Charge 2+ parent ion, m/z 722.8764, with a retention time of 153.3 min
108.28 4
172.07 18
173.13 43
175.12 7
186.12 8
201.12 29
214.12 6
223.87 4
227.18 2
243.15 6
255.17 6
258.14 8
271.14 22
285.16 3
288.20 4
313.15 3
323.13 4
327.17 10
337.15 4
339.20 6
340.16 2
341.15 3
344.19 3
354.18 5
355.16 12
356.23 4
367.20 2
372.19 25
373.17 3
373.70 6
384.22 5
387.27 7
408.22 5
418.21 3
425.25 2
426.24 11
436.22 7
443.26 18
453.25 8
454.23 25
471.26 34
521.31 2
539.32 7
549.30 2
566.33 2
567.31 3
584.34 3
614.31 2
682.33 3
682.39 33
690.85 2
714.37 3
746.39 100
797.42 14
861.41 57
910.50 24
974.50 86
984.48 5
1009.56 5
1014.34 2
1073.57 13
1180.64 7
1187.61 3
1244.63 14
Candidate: SLGNVIDPM[Oxidation]DVIR, 99%
Formula: C61H105N17O21S; Calculated monoisotopic mass: 1443.7392 Da; Mass error: -0.6 ppm; Backbone bonds with an ion: 9 of 12; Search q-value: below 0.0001; Neutral mass: 1443.738 Da; Order not fixed by the main ion series: S1-L2, P8-D10
Assignments: y1 = 175.12, y2 = 288.20, y3 = 387.27, y6 = 746.39, y6++ = 373.70, y7 = 861.41, y8 = 974.50, y9 = 1073.57, y10 = 1187.61, y11 = 1244.63, b2 = 201.12, b3 = 258.14, b4 = 372.19, b5 = 471.26, b6 = 584.34, y6-CH4SO = 682.39, y7-CH4SO = 797.42, y8-CH4SO = 910.50, y9-CH4SO = 1009.56, y11-CH4SO = 1180.64, y11-NH3++ = 614.31, b4-H2O = 354.18, b4-NH3 = 355.16, b5-H2O = 453.25, b5-NH3 = 454.23, b6-H2O = 566.33, b6-NH3 = 567.31, b7-NH3 = 682.33, a2 = 173.13, a4 = 344.19, a5 = 443.26, prec-NH3++ = 714.37, int GN = 172.07, int NV-CO = 186.12, int NV = 214.12, int GNV = 271.14, int LGN = 285.16, int LGNV = 384.22

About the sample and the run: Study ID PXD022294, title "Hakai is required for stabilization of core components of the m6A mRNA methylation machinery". In terms of species, the sample is from Drosophila melanogaster. Recorded for this sample: strain: S2R+; material: cells; genotype: control knockdown (lacZ dsRNA). enzyme=trypsin. Instrument: Q Exactive Plus, HCD.